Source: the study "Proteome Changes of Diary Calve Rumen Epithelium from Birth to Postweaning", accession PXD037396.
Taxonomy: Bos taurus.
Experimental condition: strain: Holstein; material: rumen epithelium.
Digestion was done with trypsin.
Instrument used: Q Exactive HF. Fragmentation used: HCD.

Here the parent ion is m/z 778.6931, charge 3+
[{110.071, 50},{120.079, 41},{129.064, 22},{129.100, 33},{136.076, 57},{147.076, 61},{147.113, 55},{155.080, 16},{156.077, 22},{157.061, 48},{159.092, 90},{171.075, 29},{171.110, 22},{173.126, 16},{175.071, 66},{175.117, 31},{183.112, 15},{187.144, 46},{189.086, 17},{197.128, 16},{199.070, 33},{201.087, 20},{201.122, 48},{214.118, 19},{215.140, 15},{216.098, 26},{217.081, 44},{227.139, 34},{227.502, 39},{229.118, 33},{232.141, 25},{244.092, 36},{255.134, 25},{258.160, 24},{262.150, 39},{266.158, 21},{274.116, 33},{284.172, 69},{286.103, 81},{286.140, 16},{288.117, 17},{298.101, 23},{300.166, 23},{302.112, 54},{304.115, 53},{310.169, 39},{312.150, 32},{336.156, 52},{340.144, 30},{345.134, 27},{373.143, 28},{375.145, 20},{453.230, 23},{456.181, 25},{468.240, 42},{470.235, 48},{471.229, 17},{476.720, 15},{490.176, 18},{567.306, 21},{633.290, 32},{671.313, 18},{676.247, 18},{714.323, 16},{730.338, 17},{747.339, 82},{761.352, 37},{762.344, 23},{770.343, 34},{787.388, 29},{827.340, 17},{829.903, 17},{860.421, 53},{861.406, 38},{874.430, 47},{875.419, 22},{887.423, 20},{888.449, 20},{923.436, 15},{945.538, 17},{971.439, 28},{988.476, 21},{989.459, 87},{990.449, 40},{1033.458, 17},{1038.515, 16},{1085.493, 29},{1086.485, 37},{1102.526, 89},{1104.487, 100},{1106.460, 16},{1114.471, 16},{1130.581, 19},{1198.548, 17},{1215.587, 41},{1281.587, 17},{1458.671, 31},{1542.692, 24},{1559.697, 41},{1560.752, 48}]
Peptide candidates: {"SSEADWVTDQLNQINYADHK": 0.99}
Theoretical neutral mass: 2333.0560 Da | Precursor error: +0.6 ppm | Share of listed intensity explained: 36% | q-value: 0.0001 | Measured neutral mass: 2333.057 Da | Residues the ladder does not order: V7-T8, D9-L11, A17-D18
Identified fragments: 159.092 = immonium W | 1102.526 = y9 | 747.339 = y6 | 286.103 = b3-H2O | 284.172 = y2 | 175.071 = b2 | 147.076 = a2 | 136.076 = immonium Y | 147.113 = y1 | 860.421 = y7 | 304.115 = b3 | 110.071 = immonium H | 157.061 = b2-H2O | 470.235 = y4 | 129.100 = y1-H2O | 633.290 = y5 | 1458.671 = y12 | 1085.493 = y9-NH3 | 971.439 = y8-NH3 | 1542.692 = y13-NH3 | 988.476 = y8 | 266.158 = y2-H2O | 375.145 = b4 | 676.247 = b6 | 490.176 = b5 | 829.903 = y14++ | 288.117 = int(SEA)